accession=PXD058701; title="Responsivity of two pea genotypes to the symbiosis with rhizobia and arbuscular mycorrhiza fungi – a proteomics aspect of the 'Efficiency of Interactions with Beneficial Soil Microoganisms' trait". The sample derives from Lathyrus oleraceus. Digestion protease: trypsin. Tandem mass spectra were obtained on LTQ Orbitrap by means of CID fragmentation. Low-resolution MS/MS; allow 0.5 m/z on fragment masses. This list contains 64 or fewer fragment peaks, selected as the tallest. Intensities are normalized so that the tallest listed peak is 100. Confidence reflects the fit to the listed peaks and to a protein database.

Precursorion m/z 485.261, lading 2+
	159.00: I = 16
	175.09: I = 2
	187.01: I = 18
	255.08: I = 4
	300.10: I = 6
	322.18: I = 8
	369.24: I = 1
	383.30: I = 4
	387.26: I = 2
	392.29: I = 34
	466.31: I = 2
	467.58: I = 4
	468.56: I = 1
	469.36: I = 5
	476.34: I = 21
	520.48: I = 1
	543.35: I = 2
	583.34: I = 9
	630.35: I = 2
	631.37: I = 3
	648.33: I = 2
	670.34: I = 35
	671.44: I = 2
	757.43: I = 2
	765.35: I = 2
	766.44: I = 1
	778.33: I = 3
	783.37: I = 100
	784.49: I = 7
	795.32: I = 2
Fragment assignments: 175.09 is y1 +R, 322.18 is y2 +F, 469.36 is y3 +F, 583.34 is y4 +N, 670.34 is y5 +S, 783.37 is y6 +L, 392.29 is y6++, 187.01 is b2 +SV, 300.10 is b3 +L, 387.26 is b4 +S, 648.33 is b6 +NF, 795.32 is b7 +F, 383.30 is y6-H2O++, 369.24 is b4-H2O, 630.35 is b6-H2O, 631.37 is b6-NH3, 778.33 is b7-NH3, 159.00 is a2, 476.34 is p-H2O++, 671.44 is y5 13C, 784.49 is y6 13C
Shortlist:
  SVLSNFFR: 99%
Mods: none
Chemical formula: C45H68N12O12
Monoisotopic mass: 968.5080 Da
Intensity explained: 94%
Residues the ladder does not order: S1-V2